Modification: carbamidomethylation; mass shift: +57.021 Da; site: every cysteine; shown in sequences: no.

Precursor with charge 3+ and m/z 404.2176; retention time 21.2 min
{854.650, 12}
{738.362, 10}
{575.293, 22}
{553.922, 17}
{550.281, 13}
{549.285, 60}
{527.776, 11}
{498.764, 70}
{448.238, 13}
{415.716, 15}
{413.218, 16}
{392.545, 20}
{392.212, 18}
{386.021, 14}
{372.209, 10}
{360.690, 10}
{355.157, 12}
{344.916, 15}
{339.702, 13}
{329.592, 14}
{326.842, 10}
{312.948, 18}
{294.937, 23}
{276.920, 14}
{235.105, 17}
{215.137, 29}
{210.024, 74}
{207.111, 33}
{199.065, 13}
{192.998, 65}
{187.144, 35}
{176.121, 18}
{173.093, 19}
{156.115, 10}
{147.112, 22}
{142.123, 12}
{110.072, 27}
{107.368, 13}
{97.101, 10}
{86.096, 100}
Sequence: ITTATHSNPLR
Probability: 0.70
Explained peaks:
y8++	448.238
y9++	498.764
y10++	549.285
b2	215.137
a2	187.144
imm. L/I	86.096
imm. H	110.072

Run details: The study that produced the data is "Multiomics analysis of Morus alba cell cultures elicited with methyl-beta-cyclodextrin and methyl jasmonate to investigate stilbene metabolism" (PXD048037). Sample from Morus alba. Sample details: material: suspension culture cells; extract: total protein, phenol extraction, tryptic digest. Peptides were generated by digestion with trypsin. Instrument: 6550 iFunnel Q-TOF LC/MS, CID.